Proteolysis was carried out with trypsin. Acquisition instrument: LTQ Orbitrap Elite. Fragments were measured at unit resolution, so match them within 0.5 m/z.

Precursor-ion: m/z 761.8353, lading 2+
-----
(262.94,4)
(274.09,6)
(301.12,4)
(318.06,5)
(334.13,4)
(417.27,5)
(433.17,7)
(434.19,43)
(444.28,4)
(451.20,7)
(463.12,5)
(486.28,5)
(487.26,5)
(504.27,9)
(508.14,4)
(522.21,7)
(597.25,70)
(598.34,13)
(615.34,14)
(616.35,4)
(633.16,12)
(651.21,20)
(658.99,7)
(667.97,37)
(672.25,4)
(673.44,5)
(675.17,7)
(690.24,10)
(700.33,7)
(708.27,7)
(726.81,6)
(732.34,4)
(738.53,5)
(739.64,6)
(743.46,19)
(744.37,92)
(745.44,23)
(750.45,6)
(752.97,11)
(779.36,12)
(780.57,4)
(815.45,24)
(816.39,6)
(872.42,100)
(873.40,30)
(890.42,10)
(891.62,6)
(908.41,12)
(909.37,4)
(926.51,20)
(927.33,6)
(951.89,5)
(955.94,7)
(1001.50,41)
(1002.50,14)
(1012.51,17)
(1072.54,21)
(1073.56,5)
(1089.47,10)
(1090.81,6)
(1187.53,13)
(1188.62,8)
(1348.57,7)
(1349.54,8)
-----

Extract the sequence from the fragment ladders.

A precursor at m/z 761.8353 with charge 2+ means a neutral mass of 1521.656 Da.

y series (read from the C-terminus; start 19.018, water plus a proton):
y2 274.09: +255.07 = possibly R + V
y3 434.19: +160.10 = C(+57.02)
y4 597.25: +163.06 = Y
y5 744.37: +147.12 = F
y6 815.45: +71.08 = A
y7 872.42: +56.97 = G
y8 1001.50: +129.08 = E
y9 1072.54: +71.04 = A
y10 1187.53: +114.99 = D
Whole peptide (MH+) minus the last y ion: 335.13 = residues left unassigned

Beginning at a proton (1.007), read the b ions from the N-terminus:
b? 451.20: +450.19 = residues left unassigned
b? 522.21: +71.01 = A
b? 651.21: +129.00 = E
b? 708.27: +57.06 = G
b? 779.36: +71.09 = A
b? 926.51: +147.15 = F
b? 1089.47: +162.96 = Y
b? 1348.57: +259.10 = possibly C(+57.02) + V, or K/Q + M
Mass difference, last b ion to MH+ minus H2O: 156.08 = R

Between the cleavages of b 1348.57 and y 274.09, by the precursor mass: 98.99 = V

Result: [gap 335.13]DAEGAFYC[+57.0215]VR, incomplete where a mass is shown.

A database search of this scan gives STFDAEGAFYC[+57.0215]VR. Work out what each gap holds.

- STF: calculated 335.148, observed 335.13
Its calculated mass is 1521.656 Da, and the precursor gives 1521.656.

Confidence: 99%
Annotation:
274.09 → y2
417.27 → y3-NH3
433.17 → b4-H2O
434.19 → y3
451.20 → b4
504.27 → b5-H2O
522.21 → b5
597.25 → y4
598.34 → y4 isotope
651.21 → b6
667.97 → y11^2+
690.24 → b7-H2O
708.27 → b7
744.37 → y5
745.44 → y5 isotope
752.97 → parent-H2O^2+
779.36 → b8
815.45 → y6
816.39 → y6 isotope
872.42 → y7
873.40 → y7 isotope
908.41 → b9-H2O
909.37 → b9-H2O isotope
926.51 → b9
927.33 → b9 isotope
1001.50 → y8
1002.50 → y8 isotope
1072.54 → y9
1073.56 → y9 isotope
1089.47 → b10
1187.53 → y10
1188.62 → y10 isotope
1348.57 → b12